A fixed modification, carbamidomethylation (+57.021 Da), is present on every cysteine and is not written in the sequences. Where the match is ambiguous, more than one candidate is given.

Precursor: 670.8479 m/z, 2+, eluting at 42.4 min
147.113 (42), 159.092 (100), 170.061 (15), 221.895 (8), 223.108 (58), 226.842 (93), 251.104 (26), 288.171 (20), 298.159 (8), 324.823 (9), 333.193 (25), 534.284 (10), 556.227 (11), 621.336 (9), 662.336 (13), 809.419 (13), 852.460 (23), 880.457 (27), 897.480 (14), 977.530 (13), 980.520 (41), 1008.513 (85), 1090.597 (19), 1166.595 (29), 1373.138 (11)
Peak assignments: y1 (147.11); y2 (333.19); y8 (977.53); y9 (1090.60); b2 (251.10); b5 (621.34); b7 (809.42); b8 (880.46); b9 (1008.51); a2 (223.11); a8 (852.46); a9 (980.52); prec-17(2+) (662.34); Imm-W (159.09)
Proposed sequence: SYLTRTSAQWK (99%)
Monoisotopic mass: 1339.6884 Da; Error: -5.4 ppm; Precursor neutral mass: 1339.681 Da

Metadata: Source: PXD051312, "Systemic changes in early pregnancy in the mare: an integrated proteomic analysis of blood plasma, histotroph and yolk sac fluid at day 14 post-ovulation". The biological material was derived from Equus caballus. Plasma lysed in Na2CO3 with inhibitors, sonicated, urea/thiourea denatured, reduced (DTT), alkylated (iodoacetamide), Lys-C/trypsin digested, lipids precipitated with formic acid, desalted; processed in batches of 12; LC-MS/MS on Orbitrap (Exactive Plus / Exploris 480). Sample conditions: health: non-pregnant; time: day 14 post-ovulation. The proteins underwent trypsin digestion. Fragmentation method: HCD.